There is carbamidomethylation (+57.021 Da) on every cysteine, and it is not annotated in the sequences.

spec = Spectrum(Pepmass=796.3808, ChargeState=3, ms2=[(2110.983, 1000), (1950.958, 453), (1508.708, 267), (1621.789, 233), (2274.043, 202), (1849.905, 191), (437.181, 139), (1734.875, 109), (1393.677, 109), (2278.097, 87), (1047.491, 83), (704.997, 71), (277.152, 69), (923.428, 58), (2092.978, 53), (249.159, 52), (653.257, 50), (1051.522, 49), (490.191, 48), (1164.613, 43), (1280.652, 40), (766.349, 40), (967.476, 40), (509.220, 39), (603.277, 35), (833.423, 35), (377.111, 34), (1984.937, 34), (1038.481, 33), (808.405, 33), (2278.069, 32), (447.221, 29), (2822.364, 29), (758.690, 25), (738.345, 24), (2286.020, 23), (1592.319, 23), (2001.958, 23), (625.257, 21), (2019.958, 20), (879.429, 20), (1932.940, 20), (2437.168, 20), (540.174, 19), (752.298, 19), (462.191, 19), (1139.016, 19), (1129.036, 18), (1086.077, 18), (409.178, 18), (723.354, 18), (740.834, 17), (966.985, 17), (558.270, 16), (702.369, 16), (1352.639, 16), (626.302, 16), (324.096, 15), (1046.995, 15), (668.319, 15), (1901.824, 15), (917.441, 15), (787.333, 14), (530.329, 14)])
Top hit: IYCTDLLN[+0.9840]NDLKDSIVCAMK (prob. 95%)
PTMs: deamidation on N8; Formula: C101H167N25O35S3; Precursor error: -0.5 ppm; Bond coverage: 13 of 19; Protein: Sperm acrosome membrane-associated protein 3 (Spaca3, Q9D9X8); Taxon: Mus musculus; Neutral mass: 2386.121 Da; Order taken from the database: N9-D10, S14-V16, C17-K20
What each peak is:
y18+ 2110.98
y17+ 1950.96
y13+ 1508.71
y14+ 1621.79
y19+ 2274.04
y16+ 1849.91
b3+ 437.18
y15+ 1734.88
y12+ 1393.68
y18-NH3++ 1047.49
b2+ 277.15
y8+ 923.43
b18-NH3+ 2092.98
a2+ 249.16
b5+ 653.26
y9+ 1051.52
y10+ 1164.61
b6+ 766.35
y17-NH3++ 967.48
y4+ 509.22
internal-CTD 377.11
y7+ 808.41
y19+++ 758.69
a6+ 738.35
b7+ 879.43
y17-H2O+ 1932.94
internal-YCTD 540.17
y17-H2O++ 966.99

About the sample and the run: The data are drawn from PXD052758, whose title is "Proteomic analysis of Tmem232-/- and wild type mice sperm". This one is from Mus musculus. Experimental condition: material: sperm from caudal epididymis; time: 8 weeks old; multiplexed genotypes: Tmem232 knockout and wild type. Digestion of the proteins employed trypsin. The data come from timsTOF Pro. Multiply charged fragments may be listed at their singly charged m/z, since the data were charge-deconvoluted.